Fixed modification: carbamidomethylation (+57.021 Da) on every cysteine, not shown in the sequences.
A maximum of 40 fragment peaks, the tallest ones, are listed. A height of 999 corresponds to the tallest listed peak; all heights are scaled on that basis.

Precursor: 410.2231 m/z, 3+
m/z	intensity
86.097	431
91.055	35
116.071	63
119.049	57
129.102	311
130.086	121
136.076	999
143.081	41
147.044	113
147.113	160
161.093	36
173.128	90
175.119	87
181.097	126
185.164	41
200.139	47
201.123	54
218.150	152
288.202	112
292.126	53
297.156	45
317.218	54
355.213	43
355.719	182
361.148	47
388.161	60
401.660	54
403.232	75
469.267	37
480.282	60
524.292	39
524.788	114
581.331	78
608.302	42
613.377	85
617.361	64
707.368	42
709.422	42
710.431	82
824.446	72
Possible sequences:
#1 YQIDKTYVAK	almost certain, 99%
PTMs: none; Chemical formula: C57H89N13O17; Share of listed intensity explained: 65%; Source protein: Pseudouridine synthase (BATR1942_09460, A0ABN3ZA07); Measured neutral mass: 1227.647 Da; Residues whose order the peaks leave open: Y1-Q2
Peak assignments:
86.097	431	imm L/I
91.055	35	unknown
116.071	63	unknown
119.049	57	unknown
129.102	311	y1-18
130.086	121	y1-17
136.076	999	imm Y
143.081	41	unknown
147.044	113	unknown
147.113	160	y1
161.093	36	unknown
173.128	90	unknown
175.119	87	unknown
181.097	126	unknown
185.164	41	unknown
200.139	47	y2-18
201.123	54	y2-17
218.150	152	y2
288.202	112	unknown
292.126	53	b2
297.156	45	unknown
317.218	54	y3
355.213	43	y6(2+)
355.719	182	unknown
361.148	47	unknown
388.161	60	unknown
401.660	54	unknown
403.232	75	unknown
469.267	37	y8(2+)
480.282	60	y4
524.292	39	y9-18(2+)
524.788	114	y9-17(2+)
581.331	78	y5
608.302	42	unknown
613.377	85	unknown
617.361	64	unknown
707.368	42	unknown
709.422	42	y6
710.431	82	unknown
824.446	72	y7

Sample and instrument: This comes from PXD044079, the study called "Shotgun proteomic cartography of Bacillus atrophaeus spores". Sample from Bacillus atrophaeus ATCC 9372. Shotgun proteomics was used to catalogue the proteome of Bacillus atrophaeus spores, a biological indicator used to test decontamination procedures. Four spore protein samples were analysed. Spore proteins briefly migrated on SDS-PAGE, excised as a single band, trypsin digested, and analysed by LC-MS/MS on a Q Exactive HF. Experimental condition: strain: ATCC 9372; material: spores; extract: SDS-PAGE single band, trypsin digest. Cleavage enzyme: trypsin. Which instrument? Q Exactive HF.